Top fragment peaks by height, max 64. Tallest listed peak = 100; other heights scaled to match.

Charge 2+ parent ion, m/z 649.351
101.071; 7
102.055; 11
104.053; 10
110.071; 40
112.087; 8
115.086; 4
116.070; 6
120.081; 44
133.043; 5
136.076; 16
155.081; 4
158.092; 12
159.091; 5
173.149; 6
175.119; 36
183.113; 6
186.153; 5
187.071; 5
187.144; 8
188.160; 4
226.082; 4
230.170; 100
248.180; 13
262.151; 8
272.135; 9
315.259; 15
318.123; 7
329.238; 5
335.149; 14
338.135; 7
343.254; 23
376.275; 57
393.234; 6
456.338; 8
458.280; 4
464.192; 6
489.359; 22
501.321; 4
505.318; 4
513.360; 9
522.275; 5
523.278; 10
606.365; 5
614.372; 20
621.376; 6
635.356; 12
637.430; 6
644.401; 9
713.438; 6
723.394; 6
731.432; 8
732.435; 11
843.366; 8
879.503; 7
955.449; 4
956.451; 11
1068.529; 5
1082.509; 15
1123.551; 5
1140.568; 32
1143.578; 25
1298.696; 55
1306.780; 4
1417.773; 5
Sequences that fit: {"[TMT6plex]-LLGMSFMNR": 0.99}
Calculated mass: 1296.6885 Da
Cleavages seen: 6 of 8
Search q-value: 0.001
Source protein: Leucyl-cystinyl aminopeptidase (LNPEP, Q9UIQ6)
Protein positions: 76-84
Order not fixed by the main ion series: F6-N8
Explained peaks:
104.05 → imm(M)
112.09 → imm(R-17)
120.08 → imm(F)
158.09 → y1-17
175.12 → y1
230.17 → tag ion
272.14 → y2-17
315.26 → a1
343.25 → b1
456.34 → b2
513.36 → b3
644.40 → b4
731.43 → b5
955.45 → y8

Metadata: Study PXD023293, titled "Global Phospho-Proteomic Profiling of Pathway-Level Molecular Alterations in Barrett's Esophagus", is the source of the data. Sample from Homo sapiens. Conditions of this sample: material: esophageal biopsy; multiplexed: Barrett's esophagus, paired adjacent normal and non-Barrett's control biopsies. The protease used was trypsin. These spectra were measured on Q Exactive HF-X. Where isotope peaks gave a fragment's charge, it was converted to its singly charged m/z.